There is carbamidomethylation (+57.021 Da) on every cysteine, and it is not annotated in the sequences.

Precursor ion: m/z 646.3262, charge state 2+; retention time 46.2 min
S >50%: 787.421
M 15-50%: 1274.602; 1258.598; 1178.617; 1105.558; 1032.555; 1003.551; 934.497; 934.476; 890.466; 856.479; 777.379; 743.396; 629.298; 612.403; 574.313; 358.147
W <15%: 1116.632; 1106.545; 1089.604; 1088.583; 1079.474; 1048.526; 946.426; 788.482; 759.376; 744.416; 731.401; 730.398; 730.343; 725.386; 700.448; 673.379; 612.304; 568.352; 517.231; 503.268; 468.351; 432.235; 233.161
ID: WGNFGGVAAAWR
Confidence: near certain, 99%
Modified residues: none
Error: +9.3 ppm
Cleavages seen: 9 of 11
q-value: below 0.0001
Marked peaks:
- 358.147: b3
- 432.235: y3
- 503.268: y4
- 574.313: y5
- 673.379: y6
- 730.398: y7
- 787.421: y8
- 934.497: y9
- 1048.526: y10
- 1105.558: y11

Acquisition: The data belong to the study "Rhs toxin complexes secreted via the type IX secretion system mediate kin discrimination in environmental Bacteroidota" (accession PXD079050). This one is from Chryseobacterium nematophagum. Sample details: material: culture supernatant (secreted proteins); genotype: wild type; time: overnight culture; extract: TCA precipitation. Proteins were cut into peptides with trypsin. The peptides were measured on timsTOF HT.